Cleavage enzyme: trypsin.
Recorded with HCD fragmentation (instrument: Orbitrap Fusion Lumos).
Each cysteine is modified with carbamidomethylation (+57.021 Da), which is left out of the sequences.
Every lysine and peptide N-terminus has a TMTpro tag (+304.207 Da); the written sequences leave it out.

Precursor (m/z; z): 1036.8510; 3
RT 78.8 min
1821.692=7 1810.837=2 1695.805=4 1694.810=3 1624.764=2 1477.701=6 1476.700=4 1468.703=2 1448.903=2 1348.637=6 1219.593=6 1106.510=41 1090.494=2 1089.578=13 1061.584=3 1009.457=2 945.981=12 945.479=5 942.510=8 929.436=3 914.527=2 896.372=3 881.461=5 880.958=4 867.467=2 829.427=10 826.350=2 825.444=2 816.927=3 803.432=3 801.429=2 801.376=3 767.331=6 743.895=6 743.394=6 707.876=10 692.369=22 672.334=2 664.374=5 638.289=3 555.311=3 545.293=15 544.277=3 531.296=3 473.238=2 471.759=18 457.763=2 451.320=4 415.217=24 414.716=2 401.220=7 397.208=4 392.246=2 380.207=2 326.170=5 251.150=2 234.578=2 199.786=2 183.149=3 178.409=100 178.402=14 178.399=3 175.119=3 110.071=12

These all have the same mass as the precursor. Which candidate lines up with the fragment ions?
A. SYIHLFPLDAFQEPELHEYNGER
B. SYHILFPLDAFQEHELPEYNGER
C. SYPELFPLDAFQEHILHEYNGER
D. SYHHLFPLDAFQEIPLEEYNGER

Option D: SYHHLFPLDAFQEIPLEEYNGER.

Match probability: 99%
Explained peaks:
y1+ +R: 175.119
y5+: 638.289
y6+ +E: 767.331
y7+ +E: 896.372
y8+ +L: 1009.457
y9+ +P: 1106.510
y10+ +I: 1219.593
y11+ +E: 1348.637
y12+ +Q: 1476.700
y14+ +AF: 1694.810
b1+ +S: 392.246
b2+ +Y: 555.311
b3+ +H: 692.369
b4+ +H: 829.427
b4++: 415.217
b5+ +L: 942.510
b5++: 471.759
b6+ +F: 1089.578
b6++: 545.293
b9++ +PLD: 707.876
b10++ +A: 743.394
b11++ +F: 816.927
b12++ +Q: 880.958
b13++ +E: 945.479
a3+: 664.374
a4+: 801.429
a6+: 1061.584
internal-HL: 251.150
internal-PLD: 326.170
internal-PLDA: 397.208
internal-FPLD: 473.238
internal-PLDAF: 544.277
internal-PLDAFQ: 672.334
imm(H): 110.071
b10++ M+1: 743.895
b12++ M+1: 881.461
y12+ M+1: 1477.701
y14+ M+1: 1695.805